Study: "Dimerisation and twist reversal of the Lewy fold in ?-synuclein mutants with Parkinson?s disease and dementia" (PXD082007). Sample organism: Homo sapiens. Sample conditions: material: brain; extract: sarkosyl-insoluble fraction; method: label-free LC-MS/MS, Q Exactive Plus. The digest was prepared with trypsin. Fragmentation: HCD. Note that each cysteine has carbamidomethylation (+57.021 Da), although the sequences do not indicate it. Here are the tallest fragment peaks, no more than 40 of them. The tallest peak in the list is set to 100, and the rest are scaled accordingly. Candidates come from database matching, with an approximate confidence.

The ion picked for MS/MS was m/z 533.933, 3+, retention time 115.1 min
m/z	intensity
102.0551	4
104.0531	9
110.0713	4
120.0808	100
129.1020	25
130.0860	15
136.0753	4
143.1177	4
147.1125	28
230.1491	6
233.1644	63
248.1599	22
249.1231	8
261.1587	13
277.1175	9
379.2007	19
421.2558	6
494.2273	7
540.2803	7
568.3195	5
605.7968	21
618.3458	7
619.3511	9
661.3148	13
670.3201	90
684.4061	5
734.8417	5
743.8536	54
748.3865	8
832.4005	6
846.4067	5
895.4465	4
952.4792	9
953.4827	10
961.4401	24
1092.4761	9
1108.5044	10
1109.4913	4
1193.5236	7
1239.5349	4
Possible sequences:
* LFEMTRSGAIDMTK [99%]
Modified residues: none | Formula: C68H114N18O22S2 | Calculated mass: 1598.7796 Da | Share of listed intensity explained: 78% | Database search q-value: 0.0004 | Observed mass: 1598.777 Da | Residues the ladder does not order: T5-I10
Peak labels:
mz,ion
102.06,Imm-E
104.05,Imm-M
120.08,Imm-F
129.10,y1-H2O
130.09,y1-NH3
147.11,y1
230.15,y2-H2O
233.16,a2
248.16,y2
249.12,internal FE-CO
261.16,b2
277.12,internal FE
379.20,y3
494.23,y4
540.28,y10 2+
605.80,y11 2+
661.31,y6-NH3
670.32,y12 2+
734.84,y13-H2O 2+
743.85,y13 2+